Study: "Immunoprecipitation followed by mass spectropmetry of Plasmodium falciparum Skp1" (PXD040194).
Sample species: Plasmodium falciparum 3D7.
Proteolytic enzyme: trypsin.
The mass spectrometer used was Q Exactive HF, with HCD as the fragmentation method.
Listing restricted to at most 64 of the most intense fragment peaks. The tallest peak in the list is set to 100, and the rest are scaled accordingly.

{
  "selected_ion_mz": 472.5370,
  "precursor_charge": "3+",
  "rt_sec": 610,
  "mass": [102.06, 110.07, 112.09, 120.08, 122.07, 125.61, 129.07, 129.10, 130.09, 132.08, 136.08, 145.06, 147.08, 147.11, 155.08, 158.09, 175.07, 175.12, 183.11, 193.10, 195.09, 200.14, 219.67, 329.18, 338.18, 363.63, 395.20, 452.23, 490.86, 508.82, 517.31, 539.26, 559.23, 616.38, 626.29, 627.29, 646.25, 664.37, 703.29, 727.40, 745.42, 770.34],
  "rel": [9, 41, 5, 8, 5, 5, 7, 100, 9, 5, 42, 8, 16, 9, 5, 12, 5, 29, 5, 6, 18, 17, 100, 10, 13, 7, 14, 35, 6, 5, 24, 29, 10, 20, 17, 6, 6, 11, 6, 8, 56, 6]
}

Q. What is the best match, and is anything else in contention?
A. GHGSYGSGSSSGGYR (confident, 99%)

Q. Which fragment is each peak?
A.
136.08,Imm-Y
110.07,Imm-H
452.23,y4
539.26,y5
175.12,y1
195.09,b2
626.29,y6
395.20,y3
338.18,y2
158.09,y1-NH3
559.23,b6
770.34,y8
703.29,b8
112.09,Imm-R-NH3

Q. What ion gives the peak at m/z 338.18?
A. The peak at m/z 338.18 comes from y2, that is, the last 2 residues (YR), charge 1+.

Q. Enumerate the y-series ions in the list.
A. y1, y2, y3, y4, y5, y6 and y8.

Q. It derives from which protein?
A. Keratin, type II cytoskeletal 1 (KRT1, P04264, Homo sapiens), residues 574 to 588.